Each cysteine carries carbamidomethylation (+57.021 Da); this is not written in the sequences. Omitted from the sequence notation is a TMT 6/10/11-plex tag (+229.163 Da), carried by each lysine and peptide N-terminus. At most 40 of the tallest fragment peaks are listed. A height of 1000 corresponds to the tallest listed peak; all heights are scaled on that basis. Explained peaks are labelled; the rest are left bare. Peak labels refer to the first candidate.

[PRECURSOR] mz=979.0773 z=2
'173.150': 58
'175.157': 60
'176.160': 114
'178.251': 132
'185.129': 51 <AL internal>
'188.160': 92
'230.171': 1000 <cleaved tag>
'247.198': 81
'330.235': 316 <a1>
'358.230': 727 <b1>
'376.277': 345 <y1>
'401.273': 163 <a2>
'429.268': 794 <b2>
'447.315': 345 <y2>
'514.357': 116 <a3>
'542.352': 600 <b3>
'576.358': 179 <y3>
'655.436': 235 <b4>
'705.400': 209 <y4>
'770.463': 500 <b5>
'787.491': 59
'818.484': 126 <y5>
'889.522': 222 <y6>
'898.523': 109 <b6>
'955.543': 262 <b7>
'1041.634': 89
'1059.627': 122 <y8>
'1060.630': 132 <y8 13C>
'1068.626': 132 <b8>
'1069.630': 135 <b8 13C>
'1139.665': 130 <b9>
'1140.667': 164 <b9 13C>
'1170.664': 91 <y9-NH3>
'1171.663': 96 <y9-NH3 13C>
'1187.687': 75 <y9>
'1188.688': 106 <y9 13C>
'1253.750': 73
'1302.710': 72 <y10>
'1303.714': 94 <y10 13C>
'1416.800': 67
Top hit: QALLDQGIAIEEAK
Certainty: firm
Other possibilities: -
PTMs: only the fixed ones
Theoretical neutral mass: 1956.1297 Da
Explained intensity: 90%
Bond coverage: 13 of 13
From protein: Probable transcriptional regulatory protein Dhaf_3629 (Dhaf_3629, B8FQV9)
Order taken from the database: none

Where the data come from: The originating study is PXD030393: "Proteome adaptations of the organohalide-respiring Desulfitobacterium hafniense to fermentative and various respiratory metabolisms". The material is from Desulfitobacterium hafniense DCB-2. Sample details: strain: DCB-2; material: cells; extract: OFF-Gel peptide fraction; fraction: 01. Proteolysis: trypsin. The instrument was Orbitrap Fusion Lumos, and the fragmentation method was HCD.